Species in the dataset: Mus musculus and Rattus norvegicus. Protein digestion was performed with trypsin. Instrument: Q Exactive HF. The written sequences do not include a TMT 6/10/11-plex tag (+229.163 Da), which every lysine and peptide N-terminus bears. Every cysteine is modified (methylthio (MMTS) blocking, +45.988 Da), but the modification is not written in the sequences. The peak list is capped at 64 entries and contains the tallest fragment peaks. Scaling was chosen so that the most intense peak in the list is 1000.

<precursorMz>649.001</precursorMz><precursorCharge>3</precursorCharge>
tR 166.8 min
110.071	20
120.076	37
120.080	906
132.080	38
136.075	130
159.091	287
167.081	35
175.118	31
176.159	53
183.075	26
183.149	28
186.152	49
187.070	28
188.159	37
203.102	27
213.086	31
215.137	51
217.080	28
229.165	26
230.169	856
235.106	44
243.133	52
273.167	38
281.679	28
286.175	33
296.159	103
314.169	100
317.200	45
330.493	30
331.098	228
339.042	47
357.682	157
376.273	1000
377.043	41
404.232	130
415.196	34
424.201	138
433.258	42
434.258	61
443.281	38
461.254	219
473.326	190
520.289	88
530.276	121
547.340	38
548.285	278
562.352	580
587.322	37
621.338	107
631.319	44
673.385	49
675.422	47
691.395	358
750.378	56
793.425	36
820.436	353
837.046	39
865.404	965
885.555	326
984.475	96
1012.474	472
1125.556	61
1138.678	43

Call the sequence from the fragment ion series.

The uncharged mass of the precursor at m/z 649.001 (3+) is 1943.981 Da.

y series, read from the C-terminus, starting from water plus a proton (19.018):
y1 376.273: +357.255 = K(+229.16)
y2 562.352: +186.079 = W
y3 691.395: +129.043 = E
y4 820.436: +129.041 = E
From the last y ion to the whole peptide (MH+): 1124.55 = an unresolved gap

The b series is read from the N-terminus and starts from a proton (1.007):
b1 317.200: +316.193 = S with the terminal +229.16
b2 404.232: +87.032 = S
b3 461.254: +57.022 = G
b4 548.285: +87.031 = S
b6 750.378: +202.093 = a gap, perhaps A + M, or T + T
b7 865.404: +115.026 = D
b8 1012.474: +147.070 = F
b9 1125.556: +113.082 = L/I

So far the sequence reads SSGS<202.093>DFLEEWK, with masses in place of the unread parts. Any L could be I.

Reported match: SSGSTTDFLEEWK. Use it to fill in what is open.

TT weighs 202.095, for the gap of 202.093.
The peptide's calculated mass is 1943.988 Da.

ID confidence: high, 99%
Identified fragments:
y1	376.273
b7	865.404
imm(F)	120.080
intact tag	230.169
y2	562.352
b8	1012.474
y3	691.395
y4	820.436
imm(W)	159.091
b4	548.285
b3	461.254
b2	404.232
b4-H2O	530.276
a8	984.475
a4	520.289
b9	1125.556
b6	750.378
internal LE	243.133
internal LE-CO	215.137
y3-H2O	673.385
b1	317.200
b5-H2O	631.319
a3	433.258
y2-NH3 2+	273.167
y2 2+	281.679
internal TD	217.080
internal TT	203.102